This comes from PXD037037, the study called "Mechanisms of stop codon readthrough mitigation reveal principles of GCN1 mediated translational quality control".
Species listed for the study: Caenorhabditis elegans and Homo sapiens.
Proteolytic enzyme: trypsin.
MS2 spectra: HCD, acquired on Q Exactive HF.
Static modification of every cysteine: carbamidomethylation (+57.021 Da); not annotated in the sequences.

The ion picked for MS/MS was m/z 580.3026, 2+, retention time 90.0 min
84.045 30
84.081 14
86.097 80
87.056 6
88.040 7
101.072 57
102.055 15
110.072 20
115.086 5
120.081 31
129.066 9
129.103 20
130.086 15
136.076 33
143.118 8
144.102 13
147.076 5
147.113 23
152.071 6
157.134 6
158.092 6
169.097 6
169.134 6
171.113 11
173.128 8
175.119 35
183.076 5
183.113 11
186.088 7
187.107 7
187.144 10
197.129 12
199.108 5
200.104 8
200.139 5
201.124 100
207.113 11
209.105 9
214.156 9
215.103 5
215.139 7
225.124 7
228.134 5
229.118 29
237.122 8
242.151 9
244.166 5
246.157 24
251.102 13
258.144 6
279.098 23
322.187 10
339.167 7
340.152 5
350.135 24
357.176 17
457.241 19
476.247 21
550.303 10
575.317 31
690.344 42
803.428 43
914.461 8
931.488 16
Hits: {"DLQLDVTEAR": "secure, 99%"}
Modified residues: none
Chemical formula: C48H82N14O19
Intensity explained: 58%
Bond coverage: 7 of 9
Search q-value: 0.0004
Protein's organism: Caenorhabditis elegans
Observed mass: 1158.591 Da
Order taken from the database: D1-L2, T7-E8
What each peak is: imm E-H2O 84.045, imm L/I 86.097, a1 88.040, imm Q 101.072, imm E 102.055, y1-NH3 158.092, y1 175.119, int(DV-CO) 187.107, a2 201.124, int(LQ-CO) 214.156, int(DV) 215.103, b2 229.118, int(LQ) 242.151, y2 246.157, b3-H2O 339.167, b3-NH3 340.152, b3 357.176, y8-H2O^2+ 457.241, y4 476.247, y5 575.317, y6 690.344, y7 803.428, y8 931.488